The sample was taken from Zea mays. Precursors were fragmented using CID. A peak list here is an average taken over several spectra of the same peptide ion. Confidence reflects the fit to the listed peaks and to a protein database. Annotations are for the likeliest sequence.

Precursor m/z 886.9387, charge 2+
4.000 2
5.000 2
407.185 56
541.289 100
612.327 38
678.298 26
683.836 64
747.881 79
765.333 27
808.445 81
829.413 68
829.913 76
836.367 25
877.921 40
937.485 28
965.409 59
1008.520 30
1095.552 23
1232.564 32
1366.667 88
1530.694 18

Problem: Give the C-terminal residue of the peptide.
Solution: Residue: lysine (K).

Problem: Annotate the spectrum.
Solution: 541.289 = y_5, 612.327 = y_6 +A, 808.445 = y_8 +PV, 937.485 = y_9 +E, 1008.520 = y_10 +A, 1095.552 = y_11 +S, 1366.667 = y_14 +PSS, 683.836 = y_14^2, 747.881 = y_15^2 +K, 829.413 = y_16^2 +Y, 407.185 = b_3 +DYK, 678.298 = b_6 +PSS, 765.333 = b_7 +S, 836.367 = b_8 +A, 965.409 = b_9 +E, 1232.564 = b_12 +PVA, 877.921 = p-H2O^2, 829.913 = y_16^2 13C

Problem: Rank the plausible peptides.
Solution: DYKPSSSAEPVAPAEPK
Reliability: 99%
Other possibilities: none found

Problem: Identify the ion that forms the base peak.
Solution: m/z 541.289 is y_5: the last 5 residues (PAEPK), charge 1+.